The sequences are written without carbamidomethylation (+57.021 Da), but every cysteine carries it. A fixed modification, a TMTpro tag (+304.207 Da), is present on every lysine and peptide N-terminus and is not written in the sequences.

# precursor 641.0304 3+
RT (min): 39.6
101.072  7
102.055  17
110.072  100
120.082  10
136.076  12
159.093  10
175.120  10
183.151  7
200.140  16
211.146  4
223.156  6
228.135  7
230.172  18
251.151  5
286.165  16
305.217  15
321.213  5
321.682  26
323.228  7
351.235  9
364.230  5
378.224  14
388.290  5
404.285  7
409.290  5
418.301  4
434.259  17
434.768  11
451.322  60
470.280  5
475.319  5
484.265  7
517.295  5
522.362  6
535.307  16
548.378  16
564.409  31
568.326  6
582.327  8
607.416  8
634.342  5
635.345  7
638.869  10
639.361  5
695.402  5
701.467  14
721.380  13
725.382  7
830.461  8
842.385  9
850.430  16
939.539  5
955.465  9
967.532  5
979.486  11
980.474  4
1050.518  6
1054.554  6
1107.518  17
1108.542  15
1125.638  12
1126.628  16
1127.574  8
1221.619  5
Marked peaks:
110.072,imm(H)
451.322,y1+
564.409,y2+
1107.518,b7+
102.055,imm(E)
434.259,b1+
850.430,b4+
535.307,b2+
305.217,intact tag
701.467,y3+
721.380,b3+
979.486,b5+
159.093,imm(W)
351.235,y3++
635.345,precursor-NH3+++
223.156,int LH-CO
1050.518,b6+
517.295,b2-H2O+
251.151,int LH
Sequence: ETWEEAGLHLK 99%
Modified residues: only the fixed ones
Elemental formula: C75[13C]14H139N17[15N]4O25
Calculated monoisotopic mass: 1920.0602 Da
Matched intensity: 49%
Bond coverage: 10 of 10
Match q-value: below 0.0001
Neutral mass: 1920.069 Da
Order not shown by the fragments: none

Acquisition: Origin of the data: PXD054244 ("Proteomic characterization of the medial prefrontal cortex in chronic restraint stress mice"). The sample was sourced from Mus musculus. Sample conditions: material: medial prefrontal cortex. Proteins were cut into peptides with trypsin. The measurements were made on Orbitrap Fusion Lumos.